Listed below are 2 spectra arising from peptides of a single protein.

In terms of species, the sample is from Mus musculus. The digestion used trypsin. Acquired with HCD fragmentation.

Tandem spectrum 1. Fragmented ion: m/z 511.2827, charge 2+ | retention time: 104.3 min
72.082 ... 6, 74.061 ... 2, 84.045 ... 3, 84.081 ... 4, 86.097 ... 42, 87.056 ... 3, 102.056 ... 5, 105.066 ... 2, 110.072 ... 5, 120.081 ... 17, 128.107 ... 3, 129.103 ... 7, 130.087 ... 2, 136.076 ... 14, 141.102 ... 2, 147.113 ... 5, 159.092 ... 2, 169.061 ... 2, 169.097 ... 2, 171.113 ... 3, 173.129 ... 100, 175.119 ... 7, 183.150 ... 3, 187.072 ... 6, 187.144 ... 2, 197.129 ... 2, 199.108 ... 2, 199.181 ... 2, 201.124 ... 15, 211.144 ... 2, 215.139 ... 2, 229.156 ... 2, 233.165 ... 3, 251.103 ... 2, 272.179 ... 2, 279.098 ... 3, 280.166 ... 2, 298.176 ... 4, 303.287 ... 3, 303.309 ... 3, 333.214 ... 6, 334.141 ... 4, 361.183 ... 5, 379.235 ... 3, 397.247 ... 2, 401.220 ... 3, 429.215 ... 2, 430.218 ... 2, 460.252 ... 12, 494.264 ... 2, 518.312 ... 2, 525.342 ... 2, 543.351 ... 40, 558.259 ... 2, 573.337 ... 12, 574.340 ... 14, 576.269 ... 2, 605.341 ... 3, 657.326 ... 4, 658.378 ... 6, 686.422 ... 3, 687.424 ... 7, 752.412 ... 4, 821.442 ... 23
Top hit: SIYDPLSVK
Chance of being right: 99%
Annotated peaks: 173.13 is a_2 | 86.10 is imm(L/I) | 543.35 is y_5 | 821.44 is y_7 | 201.12 is b_2 | 136.08 is imm(Y) | 129.10 is y_1-H2O | 72.08 is imm(V) | 658.38 is y_6 | 333.21 is y_3 | 147.11 is y_1 | 84.08 is imm(K-NH3) | 298.18 is internal-PLS | 279.10 is internal-YD | 183.15 is internal-PL-CO | 215.14 is y_4-NH3²⁺ | 280.17 is internal-PLS-H2O | 558.26 is b_5-H2O | 211.14 is internal-PL | 576.27 is b_5 | 229.16 is y_2-NH3 | 130.09 is y_1-NH3 | 272.18 is y_5²⁺ | 525.34 is y_5-H2O | 397.25 is internal-PLSV | 251.10 is internal-YD-CO

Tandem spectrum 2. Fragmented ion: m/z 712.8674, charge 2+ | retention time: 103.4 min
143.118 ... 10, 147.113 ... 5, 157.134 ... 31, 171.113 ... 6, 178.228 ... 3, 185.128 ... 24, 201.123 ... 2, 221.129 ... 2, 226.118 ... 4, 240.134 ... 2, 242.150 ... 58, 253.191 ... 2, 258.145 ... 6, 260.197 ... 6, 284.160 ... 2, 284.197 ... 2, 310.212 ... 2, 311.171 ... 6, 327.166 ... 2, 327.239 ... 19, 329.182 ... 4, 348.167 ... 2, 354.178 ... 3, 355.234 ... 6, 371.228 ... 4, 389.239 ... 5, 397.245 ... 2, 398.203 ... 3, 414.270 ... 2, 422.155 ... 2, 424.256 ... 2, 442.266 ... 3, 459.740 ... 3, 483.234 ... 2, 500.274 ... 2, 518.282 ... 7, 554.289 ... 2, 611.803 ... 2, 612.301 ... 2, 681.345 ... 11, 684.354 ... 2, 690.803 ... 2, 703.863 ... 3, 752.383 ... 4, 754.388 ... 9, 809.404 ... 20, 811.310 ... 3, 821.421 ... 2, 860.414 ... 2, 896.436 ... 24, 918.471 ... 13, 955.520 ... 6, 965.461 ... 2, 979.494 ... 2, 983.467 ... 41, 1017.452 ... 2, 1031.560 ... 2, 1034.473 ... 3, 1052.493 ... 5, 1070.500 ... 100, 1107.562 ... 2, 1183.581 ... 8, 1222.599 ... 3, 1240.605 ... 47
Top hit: ALGLSSSGAYEELK
Chance of being right: 99%
Annotated peaks: 1070.50 is y_10 | 242.15 is b_3 | 1240.61 is y_12 | 983.47 is y_9 | 157.13 is a_2 | 185.13 is b_2 | 896.44 is y_8 | 809.40 is y_7 | 327.24 is a_4 | 681.35 is y_5 | 143.12 is internal-LG-CO | 1183.58 is y_11 | 518.28 is y_4 | 171.11 is internal-LG | 258.15 is internal-GLS | 260.20 is y_2 | 355.23 is b_4 | 147.11 is y_1 | 1052.49 is y_10-H2O | 389.24 is y_3 | 752.38 is y_6 | 371.23 is y_3-H2O | 1222.60 is y_12-H2O | 703.86 is precursor-H2O²⁺ | 442.27 is b_5 | 284.20 is internal-LGL | 201.12 is internal-LS | 422.16 is internal-YEE | 240.13 is internal-GLS-H2O | 414.27 is a_5 | 612.30 is y_12-H2O²⁺+i | 424.26 is b_5-H2O | 500.27 is y_4-H2O | 611.80 is y_12-H2O²⁺ | 483.23 is y_9-H2O²⁺ | 965.46 is y_9-H2O
Probably mixed in: FSHPTALPQQLPSQQLMSK (3+), giving 754.39 is b_7 | 821.42 is y_7 | 918.47 is y_8 | 979.49 is b_9 | 1031.56 is y_9 | 1107.56 is b_10

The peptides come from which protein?
Protein TASOR (Tasor, Q69ZR9).